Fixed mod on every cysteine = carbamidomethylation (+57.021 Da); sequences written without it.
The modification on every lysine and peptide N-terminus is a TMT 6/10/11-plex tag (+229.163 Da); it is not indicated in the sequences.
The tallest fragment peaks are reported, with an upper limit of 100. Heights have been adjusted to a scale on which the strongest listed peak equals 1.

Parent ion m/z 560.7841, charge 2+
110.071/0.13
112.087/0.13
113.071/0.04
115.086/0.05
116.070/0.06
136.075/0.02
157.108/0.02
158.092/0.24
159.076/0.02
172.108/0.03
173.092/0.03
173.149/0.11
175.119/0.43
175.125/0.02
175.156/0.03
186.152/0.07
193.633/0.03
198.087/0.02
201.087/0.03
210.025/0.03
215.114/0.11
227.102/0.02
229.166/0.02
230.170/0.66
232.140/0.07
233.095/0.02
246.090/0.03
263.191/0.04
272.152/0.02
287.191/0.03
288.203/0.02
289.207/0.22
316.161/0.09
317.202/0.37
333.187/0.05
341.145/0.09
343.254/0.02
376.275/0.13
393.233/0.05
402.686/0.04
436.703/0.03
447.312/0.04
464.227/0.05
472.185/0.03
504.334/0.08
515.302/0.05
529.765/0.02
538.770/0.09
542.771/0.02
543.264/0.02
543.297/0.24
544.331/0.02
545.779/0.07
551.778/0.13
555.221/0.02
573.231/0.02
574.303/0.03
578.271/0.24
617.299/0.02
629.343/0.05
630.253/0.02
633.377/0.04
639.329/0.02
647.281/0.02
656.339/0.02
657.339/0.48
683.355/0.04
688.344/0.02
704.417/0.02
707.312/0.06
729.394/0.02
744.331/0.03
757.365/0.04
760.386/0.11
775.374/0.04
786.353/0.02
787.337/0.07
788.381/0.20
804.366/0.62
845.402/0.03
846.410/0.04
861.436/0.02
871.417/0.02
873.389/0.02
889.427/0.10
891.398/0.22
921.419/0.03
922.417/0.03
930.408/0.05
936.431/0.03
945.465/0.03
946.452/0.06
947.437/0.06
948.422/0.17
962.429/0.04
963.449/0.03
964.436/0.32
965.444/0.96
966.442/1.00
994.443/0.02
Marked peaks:
R-NH3 immonium: 112.087
y1-H2O: 157.108
y1-NH3: 158.092
y1: 175.119
y2-NH3: 215.114
tag ion: 230.170
y2: 232.140
a1: 289.207
y3-NH3: 316.161
b1: 317.202
y3: 333.187
int. PEN: 341.145
y7++: 402.686
y4: 464.227
int. PENM: 472.185
a3: 515.302
b3: 543.297
prec-H2O++: 551.778
int. PENMT: 573.231
y5: 578.271
a4: 629.343
int. PENMTG: 630.253
b4-H2O: 639.329
b4: 657.339
y6: 707.312
a5: 760.386
y7-H2O: 786.353
y7-NH3: 787.337
b5: 788.381
y7: 804.366
a6: 861.436
b6-H2O: 871.417
b6: 889.427
b7: 946.452
Best candidate: SPENMTGR
Probability correct: 99%
Close rivals: n/a
Calculated monoisotopic mass: 1119.5545 Da
Intensity explained: 51%
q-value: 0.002
Protein: Cytochrome P450 4B1 (Cyp4b1, Q64462)
Organism: Mus musculus
Observed mass: 1119.554 Da
Order taken from the database: none

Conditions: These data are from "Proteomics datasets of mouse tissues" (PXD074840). Sample: Mus musculus. Recorded for this sample: strain: C57BL/6N; sex: male and female mixed in TMT set. The protease here was trypsin. Acquired on Orbitrap Exploris 240 with HCD.